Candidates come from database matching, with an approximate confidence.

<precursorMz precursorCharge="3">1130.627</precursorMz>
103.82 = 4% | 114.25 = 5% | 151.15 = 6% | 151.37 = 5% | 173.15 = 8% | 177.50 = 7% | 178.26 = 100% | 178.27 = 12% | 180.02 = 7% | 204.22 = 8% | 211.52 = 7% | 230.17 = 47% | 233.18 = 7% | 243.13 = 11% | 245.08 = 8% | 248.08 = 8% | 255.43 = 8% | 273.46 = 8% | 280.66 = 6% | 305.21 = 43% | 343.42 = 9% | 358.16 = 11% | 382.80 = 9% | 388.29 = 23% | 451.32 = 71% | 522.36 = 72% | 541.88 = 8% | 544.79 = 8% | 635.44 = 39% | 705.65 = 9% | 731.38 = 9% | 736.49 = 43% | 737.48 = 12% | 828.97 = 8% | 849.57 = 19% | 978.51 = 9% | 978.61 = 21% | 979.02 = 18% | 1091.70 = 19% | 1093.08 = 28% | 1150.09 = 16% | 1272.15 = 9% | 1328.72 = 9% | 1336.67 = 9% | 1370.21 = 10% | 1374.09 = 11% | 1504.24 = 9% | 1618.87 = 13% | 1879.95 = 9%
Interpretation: LEDEC[+57.0215]SELK[+304.2071]K[+304.2071]DIDDLELTLAK[+304.2071], 99%
PTMs: carbamidomethylation on C5, a TMTpro tag on K9, a TMTpro tag on K10 and a TMTpro tag on K21; Elemental formula: C129[13C]21H252N28[15N]6O50S; Monoisotopic mass: 3388.8469 Da; Explained intensity: 46%; Cleavages seen: 10 of 20; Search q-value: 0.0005
Annotated peaks:
451.32 y1 +K[+304.2071]
522.36 y2 +A
635.44 y3 +L
736.49 y4 +T
849.57 y5 +L
978.61 y6 +E
1091.70 y7 +L
243.13 b2 +LE
358.16 b3 +D
978.51 b11 2+
1150.09 b14 2+ +IDD
305.21 tag ion
979.02 b11 2+ 13C

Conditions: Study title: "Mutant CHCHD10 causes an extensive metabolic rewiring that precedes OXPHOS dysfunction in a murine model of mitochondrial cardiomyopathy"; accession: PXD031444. The specimen is from Mus musculus. Experimental condition: material: heart. The proteins underwent trypsin digestion. MS/MS on Orbitrap Fusion Lumos, fragmentation by HCD.